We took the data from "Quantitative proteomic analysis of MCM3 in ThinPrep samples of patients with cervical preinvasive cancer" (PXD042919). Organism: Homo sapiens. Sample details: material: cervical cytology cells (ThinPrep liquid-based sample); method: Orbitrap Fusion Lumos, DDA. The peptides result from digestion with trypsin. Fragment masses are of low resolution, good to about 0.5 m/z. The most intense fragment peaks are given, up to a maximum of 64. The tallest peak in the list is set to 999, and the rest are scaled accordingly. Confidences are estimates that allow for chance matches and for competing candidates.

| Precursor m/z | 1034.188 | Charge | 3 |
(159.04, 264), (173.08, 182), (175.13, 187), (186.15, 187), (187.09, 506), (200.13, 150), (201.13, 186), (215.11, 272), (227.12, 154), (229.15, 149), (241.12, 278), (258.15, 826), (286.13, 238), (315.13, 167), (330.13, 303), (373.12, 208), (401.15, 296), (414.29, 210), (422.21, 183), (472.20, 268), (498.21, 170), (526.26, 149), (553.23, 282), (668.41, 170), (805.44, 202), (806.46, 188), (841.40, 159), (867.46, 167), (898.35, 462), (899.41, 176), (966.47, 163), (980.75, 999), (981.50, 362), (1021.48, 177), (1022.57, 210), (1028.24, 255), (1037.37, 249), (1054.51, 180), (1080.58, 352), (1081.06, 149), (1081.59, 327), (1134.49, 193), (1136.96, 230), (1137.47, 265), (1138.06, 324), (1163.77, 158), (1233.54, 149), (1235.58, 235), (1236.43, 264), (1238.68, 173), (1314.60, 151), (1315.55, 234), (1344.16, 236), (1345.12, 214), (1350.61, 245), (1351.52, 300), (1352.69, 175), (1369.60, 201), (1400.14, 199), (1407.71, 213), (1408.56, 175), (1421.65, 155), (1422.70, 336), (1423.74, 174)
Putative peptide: WVQGEDILSLPEGTARLPGDNALDMFQK
Confidence in the match: 99%
Formula: C137H214N36O44S
Calculated monoisotopic mass: 3099.5335 Da
Backbone bonds with an ion: 15 of 27
From protein: Polyunsaturated fatty acid lipoxygenase ALOX12 (ALOX12, P18054)
Location: 99-126
Observed mass: 3099.542 Da
Residues the ladder does not order: W1-V2, E5-I7, G13-T14, A15-L17, P18-D20, N21-L23, F26-K28
Peak assignments: {"imm. W": 159.04, "a2": 258.15, "b2": 286.13, "b3": 414.29, "y3": 422.21, "y14³⁺": 526.26, "y4": 553.23, "y5": 668.41, "y16²⁺": 867.46, "y8": 966.47, "y18²⁺": 980.75, "y19²⁺": 1037.37, "y20²⁺": 1080.58, "y21²⁺": 1137.47, "y11": 1235.58, "b11": 1238.68, "y24²⁺": 1315.55, "y25²⁺": 1344.16, "b12-NH3": 1350.61, "b13-NH3": 1407.71, "b13-NH3+i": 1408.56}